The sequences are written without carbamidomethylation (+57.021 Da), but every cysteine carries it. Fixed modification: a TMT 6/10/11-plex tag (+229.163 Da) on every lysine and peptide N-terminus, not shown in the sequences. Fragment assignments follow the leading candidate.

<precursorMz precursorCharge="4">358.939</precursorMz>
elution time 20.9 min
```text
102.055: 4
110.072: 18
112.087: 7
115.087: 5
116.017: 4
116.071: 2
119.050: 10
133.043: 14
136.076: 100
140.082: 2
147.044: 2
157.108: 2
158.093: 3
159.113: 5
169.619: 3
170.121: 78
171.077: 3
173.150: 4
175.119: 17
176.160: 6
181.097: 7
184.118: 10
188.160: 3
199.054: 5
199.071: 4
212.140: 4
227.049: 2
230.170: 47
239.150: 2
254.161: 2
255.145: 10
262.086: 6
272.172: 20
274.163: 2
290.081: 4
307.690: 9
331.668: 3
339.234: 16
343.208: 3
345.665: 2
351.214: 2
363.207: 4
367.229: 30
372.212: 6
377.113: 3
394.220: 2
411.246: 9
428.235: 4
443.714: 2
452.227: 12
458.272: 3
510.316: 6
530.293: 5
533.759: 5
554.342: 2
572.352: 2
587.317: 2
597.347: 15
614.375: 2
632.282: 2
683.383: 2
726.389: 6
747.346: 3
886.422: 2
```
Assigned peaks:
  175.119 y(1)
  272.172 y(2)
  614.375 y(5)
  307.690 y(5)^2
  372.212 y(6)^2
  452.227 y(7)^2
  533.759 y(8)^2
  367.229 b(1)
  184.118 b(1)^2
  530.293 b(2)
  345.665 b(3)^2
  157.108 y(1)-H2O
  158.093 y(1)-NH3
  254.161 y(2)-H2O
  255.145 y(2)-NH3
  411.246 y(3)-NH3
  510.316 y(4)-NH3
  597.347 y(5)-NH3
  726.389 y(6)-NH3
  363.207 y(6)-H2O^2
  886.422 y(7)-NH3
  443.714 y(7)-NH3^2
  339.234 a(1)
  262.086 CE-CO internal
  290.081 CE internal
  343.208 SVR internal
  377.113 CES internal
  102.055 immonium E
  110.072 immonium H
  112.087 immonium R-NH3
  133.043 immonium C(cam)
  136.076 immonium Y
  230.170 tag ion
Proposed sequence: HYCESVRPR
Confidence: very high
Lower-ranked matches: none close
Elemental formula: C58[13C]4H98N19[15N]O17S; Monoisotopic mass: 1431.7244 Da; Matched intensity: 69%; Bonds covered: 6 of 8; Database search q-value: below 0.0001; Protein match: LIM and cysteine-rich domains protein 1 (Lmcd1, Q8VEE1); Protein positions: 299-307; Neutral mass: 1431.727 Da; Residues whose order the peaks leave open: S5-R7

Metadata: The sample comes from Mus musculus. Sample details: material: skeletal muscle. Digestion: trypsin. Instrument = Q Exactive HF.